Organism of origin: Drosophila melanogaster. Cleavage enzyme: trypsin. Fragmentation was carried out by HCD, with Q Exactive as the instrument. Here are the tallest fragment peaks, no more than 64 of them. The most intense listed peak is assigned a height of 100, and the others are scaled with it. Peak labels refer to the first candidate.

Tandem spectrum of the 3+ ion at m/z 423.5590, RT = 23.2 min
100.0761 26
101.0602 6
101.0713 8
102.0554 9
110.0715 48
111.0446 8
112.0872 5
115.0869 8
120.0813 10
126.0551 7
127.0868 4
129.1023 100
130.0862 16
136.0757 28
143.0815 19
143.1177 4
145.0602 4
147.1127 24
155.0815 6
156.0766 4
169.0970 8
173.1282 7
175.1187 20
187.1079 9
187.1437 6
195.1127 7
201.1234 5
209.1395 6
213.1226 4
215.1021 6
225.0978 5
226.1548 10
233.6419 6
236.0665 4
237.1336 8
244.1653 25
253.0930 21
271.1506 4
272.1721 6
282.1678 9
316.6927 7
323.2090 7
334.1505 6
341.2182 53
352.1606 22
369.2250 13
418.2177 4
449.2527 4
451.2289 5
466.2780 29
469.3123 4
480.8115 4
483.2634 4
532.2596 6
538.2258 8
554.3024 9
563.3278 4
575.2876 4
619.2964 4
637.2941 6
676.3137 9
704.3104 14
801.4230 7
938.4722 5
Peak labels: 129.10 is y_1-H2O; 341.22 is y_3; 110.07 is H immonium; 136.08 is Y immonium; 244.17 is y_2; 147.11 is y_1; 352.16 is b_3; 130.09 is y_1-NH3; 226.15 is y_2-H2O; 187.11 is a_2; 316.69 is y_5++; 323.21 is y_3-H2O; 215.10 is b_2; 334.15 is b_3-H2O; 637.29 is b_6; 451.23 is b_4; 469.31 is y_4
ID: VDHVADYKPPK
Certainty: 99%
Lower-ranked matches: none found
Modifications: none
Calculated mass: 1267.6561 Da
Matched intensity: 50%
Backbone bonds with an ion: 8 of 10
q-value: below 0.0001
Protein match: RNA-binding motif protein, X-linked 2 (cg10466, Q9VIS0)
Precursor neutral mass: 1267.655 Da